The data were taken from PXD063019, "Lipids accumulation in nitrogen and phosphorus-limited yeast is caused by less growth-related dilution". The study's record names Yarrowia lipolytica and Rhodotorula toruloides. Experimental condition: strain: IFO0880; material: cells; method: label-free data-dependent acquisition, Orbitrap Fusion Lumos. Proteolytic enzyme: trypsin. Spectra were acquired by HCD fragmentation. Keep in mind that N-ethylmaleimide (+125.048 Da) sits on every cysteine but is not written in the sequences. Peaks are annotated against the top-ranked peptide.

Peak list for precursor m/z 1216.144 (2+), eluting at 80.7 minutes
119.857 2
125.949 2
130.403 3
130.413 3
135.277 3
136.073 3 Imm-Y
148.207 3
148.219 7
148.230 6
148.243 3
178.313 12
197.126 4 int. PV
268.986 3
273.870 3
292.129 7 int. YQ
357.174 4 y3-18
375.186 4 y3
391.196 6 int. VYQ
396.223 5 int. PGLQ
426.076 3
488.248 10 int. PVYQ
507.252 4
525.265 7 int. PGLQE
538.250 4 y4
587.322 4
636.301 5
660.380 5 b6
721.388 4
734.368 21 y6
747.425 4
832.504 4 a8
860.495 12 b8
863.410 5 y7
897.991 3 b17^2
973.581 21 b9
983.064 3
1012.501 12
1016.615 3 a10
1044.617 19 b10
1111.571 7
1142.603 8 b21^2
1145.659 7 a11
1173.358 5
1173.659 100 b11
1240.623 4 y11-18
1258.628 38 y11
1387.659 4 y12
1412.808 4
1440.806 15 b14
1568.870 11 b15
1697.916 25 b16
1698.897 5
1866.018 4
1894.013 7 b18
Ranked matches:
1. RVVYAASLLAEPGLQEPVYQVE, 99%
Backbone bonds with an ion: 12 of 21
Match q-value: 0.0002
Measured neutral mass: 2430.273 Da
Peptide ends: one end was not made by the enzyme
Stretches of unproven order: R1-A6, S7-L8, P12-L14, Q20-V21